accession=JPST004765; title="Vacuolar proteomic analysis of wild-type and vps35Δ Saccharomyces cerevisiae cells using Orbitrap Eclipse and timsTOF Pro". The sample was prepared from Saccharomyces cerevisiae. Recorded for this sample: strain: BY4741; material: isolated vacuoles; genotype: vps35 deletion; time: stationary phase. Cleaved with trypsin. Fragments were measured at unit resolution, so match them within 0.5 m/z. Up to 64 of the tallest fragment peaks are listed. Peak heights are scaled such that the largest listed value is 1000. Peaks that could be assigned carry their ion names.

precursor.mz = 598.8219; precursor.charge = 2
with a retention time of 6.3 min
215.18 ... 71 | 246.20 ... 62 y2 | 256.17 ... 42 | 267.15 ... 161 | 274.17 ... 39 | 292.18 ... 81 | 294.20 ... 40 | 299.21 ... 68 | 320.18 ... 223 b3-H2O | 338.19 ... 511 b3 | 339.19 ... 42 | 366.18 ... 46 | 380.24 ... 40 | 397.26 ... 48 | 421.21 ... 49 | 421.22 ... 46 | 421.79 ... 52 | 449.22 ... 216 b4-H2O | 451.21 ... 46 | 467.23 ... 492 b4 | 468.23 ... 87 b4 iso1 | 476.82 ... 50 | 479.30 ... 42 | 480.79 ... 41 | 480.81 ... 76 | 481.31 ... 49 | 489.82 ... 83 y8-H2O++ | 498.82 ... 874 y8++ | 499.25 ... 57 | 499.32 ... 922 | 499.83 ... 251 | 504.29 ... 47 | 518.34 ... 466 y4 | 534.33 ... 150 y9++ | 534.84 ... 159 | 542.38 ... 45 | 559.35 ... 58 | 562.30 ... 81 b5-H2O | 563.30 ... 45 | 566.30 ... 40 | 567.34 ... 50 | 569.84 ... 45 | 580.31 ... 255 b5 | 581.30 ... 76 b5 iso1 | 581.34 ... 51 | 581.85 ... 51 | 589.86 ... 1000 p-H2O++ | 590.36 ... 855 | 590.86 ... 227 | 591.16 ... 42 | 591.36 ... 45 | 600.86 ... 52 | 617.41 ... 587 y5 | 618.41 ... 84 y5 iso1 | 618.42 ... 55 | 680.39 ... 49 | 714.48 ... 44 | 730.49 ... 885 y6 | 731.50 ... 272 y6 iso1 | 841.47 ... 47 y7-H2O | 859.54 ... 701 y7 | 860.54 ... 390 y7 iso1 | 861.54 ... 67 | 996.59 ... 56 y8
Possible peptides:
#1 EAHEIVSK[+57.0215]AR (medium, 70%)
#2 none of these (very low, 30%)
Precursor neutral mass: 1195.629 Da